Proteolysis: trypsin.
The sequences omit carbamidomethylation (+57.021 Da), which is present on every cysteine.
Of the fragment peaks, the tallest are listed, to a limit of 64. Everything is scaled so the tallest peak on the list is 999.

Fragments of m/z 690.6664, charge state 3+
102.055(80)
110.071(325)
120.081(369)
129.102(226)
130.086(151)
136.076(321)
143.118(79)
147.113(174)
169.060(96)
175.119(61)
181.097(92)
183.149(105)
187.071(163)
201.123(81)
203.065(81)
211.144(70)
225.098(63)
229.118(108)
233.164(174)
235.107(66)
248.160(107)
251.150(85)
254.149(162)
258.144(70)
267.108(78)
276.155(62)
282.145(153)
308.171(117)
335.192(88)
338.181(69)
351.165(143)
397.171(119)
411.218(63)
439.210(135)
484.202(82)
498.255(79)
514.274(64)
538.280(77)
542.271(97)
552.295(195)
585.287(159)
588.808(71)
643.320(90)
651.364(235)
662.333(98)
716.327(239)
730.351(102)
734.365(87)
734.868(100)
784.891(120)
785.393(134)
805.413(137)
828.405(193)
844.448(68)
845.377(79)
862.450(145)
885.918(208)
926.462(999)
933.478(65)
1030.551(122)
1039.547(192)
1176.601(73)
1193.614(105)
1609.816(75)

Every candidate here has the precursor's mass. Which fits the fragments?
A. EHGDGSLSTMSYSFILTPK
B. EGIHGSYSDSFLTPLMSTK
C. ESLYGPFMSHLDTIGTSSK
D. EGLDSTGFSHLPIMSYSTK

D, namely EGLDSTGFSHLPIMSYSTK.

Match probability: 0.99
Labelled peaks: 926.46 y8, 120.08 F immonium, 110.07 H immonium, 136.08 Y immonium, 716.33 y6, 129.10 y1-H2O, 885.92 y16++, 828.41 y15++, 1039.55 y9, 147.11 y1, 187.07 b2, 585.29 y5, 282.15 b3-H2O, 130.09 y1-NH3, 785.39 y14++ iso1, 784.89 y14++, 397.17 b4-H2O, 229.12 internal LD, 248.16 y2, 183.15 internal LP-CO, 734.87 y13++ iso1, 169.06 b2-H2O, 335.19 y3, 734.37 y13++, 251.15 internal HL, 484.20 b5-H2O, 201.12 internal LD-CO, 203.07 internal DS, 102.06 a1, 498.26 y4, 1176.60 y10, 588.81 y10++, 211.14 internal LP, 338.18 internal SHL, 235.11 internal FS, 225.10 internal SH